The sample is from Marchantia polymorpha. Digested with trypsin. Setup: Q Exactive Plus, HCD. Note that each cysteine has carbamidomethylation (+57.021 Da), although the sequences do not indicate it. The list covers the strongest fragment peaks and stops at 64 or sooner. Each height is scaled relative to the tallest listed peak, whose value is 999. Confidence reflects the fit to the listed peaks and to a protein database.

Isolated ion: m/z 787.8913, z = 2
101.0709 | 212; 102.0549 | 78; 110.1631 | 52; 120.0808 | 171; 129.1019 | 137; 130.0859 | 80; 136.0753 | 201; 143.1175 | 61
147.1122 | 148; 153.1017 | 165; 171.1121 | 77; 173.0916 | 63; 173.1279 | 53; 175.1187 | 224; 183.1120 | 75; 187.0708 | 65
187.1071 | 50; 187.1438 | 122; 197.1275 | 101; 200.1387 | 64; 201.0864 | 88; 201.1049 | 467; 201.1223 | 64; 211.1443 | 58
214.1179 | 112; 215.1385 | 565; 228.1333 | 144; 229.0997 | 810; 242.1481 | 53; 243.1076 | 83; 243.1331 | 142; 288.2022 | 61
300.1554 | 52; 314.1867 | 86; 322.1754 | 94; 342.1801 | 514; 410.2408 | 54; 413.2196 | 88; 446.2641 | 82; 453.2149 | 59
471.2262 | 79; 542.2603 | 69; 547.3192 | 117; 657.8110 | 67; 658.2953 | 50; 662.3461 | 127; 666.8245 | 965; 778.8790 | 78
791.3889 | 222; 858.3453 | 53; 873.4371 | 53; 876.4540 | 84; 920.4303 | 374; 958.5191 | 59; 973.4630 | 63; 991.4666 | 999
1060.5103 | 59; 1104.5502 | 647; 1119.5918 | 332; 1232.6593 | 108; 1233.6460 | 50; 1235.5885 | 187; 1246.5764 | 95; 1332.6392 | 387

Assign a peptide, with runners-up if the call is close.
EIPMIAEEDTTGLR [0.99]

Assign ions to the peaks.
a1 102.0549; int. GL-CO 143.1175; int. GL 171.1121; int. AE-CO 173.0916; y1 175.1187; int. AE 201.0864; int. PM-CO 201.1049; int. IP 211.1443; a2 215.1385; int. PM 229.0997; b2 243.1331; y2 288.2022; b3-H2O 322.1754; int. PMIA 413.2196; b4-H2O 453.2149; b4 471.2262; int. PMIAE 542.2603; y5 547.3192; y6 662.3461; y12++ 666.8245; parent-H2O++ 778.8790; y7 791.3889; y8 920.4303; y9-H2O 973.4630; y9 991.4666; y10 1104.5502; y11 1235.5885; y12 1332.6392